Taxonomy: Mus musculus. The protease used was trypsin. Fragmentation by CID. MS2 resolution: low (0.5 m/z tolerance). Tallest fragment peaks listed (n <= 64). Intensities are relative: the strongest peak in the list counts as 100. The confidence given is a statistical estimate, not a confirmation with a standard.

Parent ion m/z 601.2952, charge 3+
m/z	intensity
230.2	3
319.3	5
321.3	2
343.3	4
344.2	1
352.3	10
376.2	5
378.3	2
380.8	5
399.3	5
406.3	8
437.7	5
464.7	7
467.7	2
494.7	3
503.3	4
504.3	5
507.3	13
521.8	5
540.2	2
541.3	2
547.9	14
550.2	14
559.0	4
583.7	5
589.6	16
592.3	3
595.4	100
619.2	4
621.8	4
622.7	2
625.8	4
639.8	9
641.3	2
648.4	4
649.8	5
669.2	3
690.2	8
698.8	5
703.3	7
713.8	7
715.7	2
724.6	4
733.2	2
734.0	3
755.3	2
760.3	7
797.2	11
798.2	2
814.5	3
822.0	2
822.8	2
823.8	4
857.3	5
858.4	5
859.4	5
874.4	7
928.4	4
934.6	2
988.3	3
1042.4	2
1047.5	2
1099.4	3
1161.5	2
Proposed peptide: (tmt)-FYEQMNGPVTSGSR
P(correct): 99%
Mods: a TMT 6/10/11-plex tag on the N-terminus; Elemental formula: C75[13C]4H121N20[15N]O25S; Theoretical neutral mass: 1800.8668 Da; Matched intensity: 58%; Bonds covered: 10 of 13; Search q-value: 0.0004; Protein: Elongation factor 1-delta (Eef1d, P57776); Residues: 25-38; Residues whose order the peaks leave open: F1-Y2, P8-V9, G12-S13
What each peak is: 319.3 y3; 406.3 y4; 507.3 y5; 703.3 y7; 352.3 y7^2; 760.3 y8; 380.8 y8^2; 874.4 y9; 437.7 y9^2; 503.3 y10^2; 540.2 b2; 669.2 b3; 797.2 b4; 928.4 b5; 1099.4 b7; 550.2 b7^2; 648.4 b9^2; 698.8 b10^2; 814.5 b13^2; 641.3 a3; 639.8 b9-18^2 or b9-17^2; 595.4 p-18^3; 798.2 b4 iso1